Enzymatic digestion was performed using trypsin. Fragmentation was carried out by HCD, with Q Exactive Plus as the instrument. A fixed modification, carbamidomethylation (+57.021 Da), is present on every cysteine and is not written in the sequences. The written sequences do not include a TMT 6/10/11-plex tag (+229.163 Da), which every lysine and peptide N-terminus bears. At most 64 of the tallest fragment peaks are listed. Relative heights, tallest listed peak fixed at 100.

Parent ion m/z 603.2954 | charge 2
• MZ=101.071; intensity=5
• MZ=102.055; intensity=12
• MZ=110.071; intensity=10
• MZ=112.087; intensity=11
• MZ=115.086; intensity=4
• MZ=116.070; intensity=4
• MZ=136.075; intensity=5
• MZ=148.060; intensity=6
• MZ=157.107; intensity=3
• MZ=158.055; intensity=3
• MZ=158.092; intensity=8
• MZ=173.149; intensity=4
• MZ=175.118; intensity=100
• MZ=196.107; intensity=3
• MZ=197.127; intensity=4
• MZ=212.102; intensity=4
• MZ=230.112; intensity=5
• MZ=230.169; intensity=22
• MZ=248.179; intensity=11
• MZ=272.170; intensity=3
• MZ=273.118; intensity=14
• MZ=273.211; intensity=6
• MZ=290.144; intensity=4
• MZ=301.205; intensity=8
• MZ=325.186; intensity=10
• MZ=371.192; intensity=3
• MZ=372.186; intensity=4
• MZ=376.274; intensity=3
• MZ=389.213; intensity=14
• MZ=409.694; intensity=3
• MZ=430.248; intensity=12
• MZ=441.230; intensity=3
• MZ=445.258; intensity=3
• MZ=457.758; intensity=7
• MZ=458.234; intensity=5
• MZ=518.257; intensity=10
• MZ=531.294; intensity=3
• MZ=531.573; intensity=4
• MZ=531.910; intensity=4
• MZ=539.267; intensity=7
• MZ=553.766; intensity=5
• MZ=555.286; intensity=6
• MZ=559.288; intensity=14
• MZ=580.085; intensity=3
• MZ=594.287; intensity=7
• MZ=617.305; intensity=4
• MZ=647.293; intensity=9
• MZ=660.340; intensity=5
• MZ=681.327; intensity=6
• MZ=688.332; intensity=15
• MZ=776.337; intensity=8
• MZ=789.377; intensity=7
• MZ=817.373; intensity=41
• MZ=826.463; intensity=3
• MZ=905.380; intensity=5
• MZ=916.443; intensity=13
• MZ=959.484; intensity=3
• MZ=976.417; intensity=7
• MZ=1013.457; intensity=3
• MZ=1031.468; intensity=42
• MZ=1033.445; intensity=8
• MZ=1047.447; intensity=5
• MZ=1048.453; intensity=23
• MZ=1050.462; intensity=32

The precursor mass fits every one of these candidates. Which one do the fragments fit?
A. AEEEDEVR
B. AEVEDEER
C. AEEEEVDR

Option C, AEEEEVDR. b and y ions with a match: 10 for A, 6 for B and 14 for C.

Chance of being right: 0.99
Marked peaks: y1 = 175.118; b7 = 1031.468; b5 = 817.373; intact tag = 230.169; b4 = 688.332; b3 = 559.288; y3 = 389.213; y2-NH3 = 273.118; b6 = 916.443; b2 = 430.248; Imm-E = 102.055; Imm-R-NH3 = 112.087; y4 = 518.257; y5 = 647.293; b1 = 301.205; y6 = 776.337; y1-NH3 = 158.092; parent-H2O 2+ = 594.287; a5 = 789.377; a1 = 273.211; a4 = 660.340; y7 = 905.380; y3-NH3 = 372.186; y2 = 290.144; a3 = 531.294; y1-H2O = 157.107; b7-H2O = 1013.457